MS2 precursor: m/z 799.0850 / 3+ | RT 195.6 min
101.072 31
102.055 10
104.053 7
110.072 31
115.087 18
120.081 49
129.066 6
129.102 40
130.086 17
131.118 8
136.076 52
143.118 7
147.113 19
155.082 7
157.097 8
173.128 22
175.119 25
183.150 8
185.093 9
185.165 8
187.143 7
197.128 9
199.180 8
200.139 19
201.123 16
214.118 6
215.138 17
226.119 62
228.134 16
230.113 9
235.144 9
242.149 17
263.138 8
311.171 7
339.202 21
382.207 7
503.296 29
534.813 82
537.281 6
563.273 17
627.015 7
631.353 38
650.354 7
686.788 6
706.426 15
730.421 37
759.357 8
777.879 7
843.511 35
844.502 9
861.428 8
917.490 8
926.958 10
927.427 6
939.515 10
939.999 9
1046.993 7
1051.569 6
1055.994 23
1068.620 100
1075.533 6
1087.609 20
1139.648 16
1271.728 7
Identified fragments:
  175.119 y_1 +R
  503.296 y_5
  631.353 y_6 +Q
  730.421 y_7 +V
  843.511 y_8 +L
  1068.620 y_10 +PQ
  534.813 y_10^2+
  1139.648 y_11 +A
  263.138 b_2 +VY
  563.273 b_5 +TQA
  927.427 b_8 +YNS
  235.144 a_2
  242.149 int(GLA)
  339.202 int(PQL)
  101.072 imm Q
  136.076 imm Y
Possible peptides:
  VYTQAYNSDTLAPQLVQGLASR | strong, 90%
Modifications: none
Calculated monoisotopic mass: 2394.2179 Da
Precursor mass error: +6.4 ppm
Intensity explained: 45%
Taxon: Homo sapiens
Observed mass: 2394.233 Da
Order not fixed by the main ion series: V1-Y2, T3-A5, Y6-S8, D9-L11, P13-Q14, G18-S21

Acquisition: Sampled organism(s): Homo sapiens. Recorded for this sample: material: cell line; strain: TOV112DR. Peptides were produced with trypsin as the protease. Fragmentation was carried out by HCD.